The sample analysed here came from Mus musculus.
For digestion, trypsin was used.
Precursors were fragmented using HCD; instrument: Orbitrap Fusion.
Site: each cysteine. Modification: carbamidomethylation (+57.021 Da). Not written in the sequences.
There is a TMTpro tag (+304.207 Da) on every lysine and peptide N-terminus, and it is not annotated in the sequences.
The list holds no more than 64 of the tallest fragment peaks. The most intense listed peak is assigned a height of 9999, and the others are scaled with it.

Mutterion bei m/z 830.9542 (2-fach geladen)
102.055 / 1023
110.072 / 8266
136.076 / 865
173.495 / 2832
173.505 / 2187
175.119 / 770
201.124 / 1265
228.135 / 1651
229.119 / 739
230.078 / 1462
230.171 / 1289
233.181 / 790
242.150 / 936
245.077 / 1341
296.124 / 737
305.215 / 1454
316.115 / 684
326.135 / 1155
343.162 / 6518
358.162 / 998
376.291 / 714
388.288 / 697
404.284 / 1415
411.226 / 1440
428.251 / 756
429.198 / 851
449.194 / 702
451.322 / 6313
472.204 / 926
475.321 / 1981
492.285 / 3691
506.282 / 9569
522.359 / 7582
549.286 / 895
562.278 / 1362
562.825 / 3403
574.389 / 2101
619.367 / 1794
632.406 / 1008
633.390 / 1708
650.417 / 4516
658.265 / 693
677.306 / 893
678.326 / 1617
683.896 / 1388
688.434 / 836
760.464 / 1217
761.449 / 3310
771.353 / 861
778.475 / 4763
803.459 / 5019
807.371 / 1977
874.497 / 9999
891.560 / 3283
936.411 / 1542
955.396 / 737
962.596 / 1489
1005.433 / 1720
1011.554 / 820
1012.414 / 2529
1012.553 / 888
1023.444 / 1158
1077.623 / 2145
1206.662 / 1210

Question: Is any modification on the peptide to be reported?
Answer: No, nothing to report.

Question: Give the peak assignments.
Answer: 296.124 y2, 404.284 b1, 475.321 b2, 574.389 b3, 688.434 b4, 803.459 b5, 874.497 b6, 1011.554 b7, 506.282 b7++, 562.825 b8++, 619.367 b9++, 376.291 a1, 110.072 immonium H, 136.076 immonium Y, 305.215 cleaved tag, 1012.553 b7 isotope

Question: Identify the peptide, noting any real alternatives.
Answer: VAVNDAHLLQYN
Estimated confidence: 99%

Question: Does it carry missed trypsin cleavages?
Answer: No.

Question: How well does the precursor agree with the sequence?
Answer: Referenced to the computed m/z of 830.9525, the error is +2.0 ppm.